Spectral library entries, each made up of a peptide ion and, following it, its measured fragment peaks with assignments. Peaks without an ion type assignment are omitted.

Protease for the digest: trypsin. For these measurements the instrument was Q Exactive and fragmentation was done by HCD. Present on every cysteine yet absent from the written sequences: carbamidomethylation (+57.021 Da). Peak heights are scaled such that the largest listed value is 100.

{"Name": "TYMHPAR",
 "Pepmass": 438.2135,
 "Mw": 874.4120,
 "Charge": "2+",
 "mz_array": [110.072, 136.075, 175.120, 237.123, 240.637, 241.112, 265.119, 269.107, 306.157, 326.183, 343.208, 387.688, 480.268, 594.287, 611.308, 774.367],
 "intensity_array": [40, 22, 32, 100, 17, 9, 25, 19, 10, 14, 80, 10, 49, 5, 77, 6],
 "ann": ["Imm-H", "Imm-Y", "y1", "a2", "y4 2+", "int MH-CO", "b2", "int MH", "y5 2+", "y3-NH3", "y3", "y6 2+", "y4", "y5-NH3", "y5", "y6"]}
Certainty: 0.99

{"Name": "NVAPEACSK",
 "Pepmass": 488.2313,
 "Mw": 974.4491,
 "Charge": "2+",
 "mz_array": [129.102, 141.103, 147.113, 169.098, 171.113, 186.124, 214.119, 227.101, 267.145, 285.157, 298.138, 346.158, 381.680, 465.212, 691.310, 762.347],
 "intensity_array": [23, 15, 20, 19, 11, 100, 58, 10, 10, 18, 11, 24, 9, 20, 77, 63],
 "ann": ["y1-H2O", "int AP-CO", "y1", "int AP", "int VA", "a2", "b2", "int PE", "b3-H2O", "b3", "int APE", "y6 2+", "y7 2+", "y4", "y6", "y7"]}
Certainty: 0.95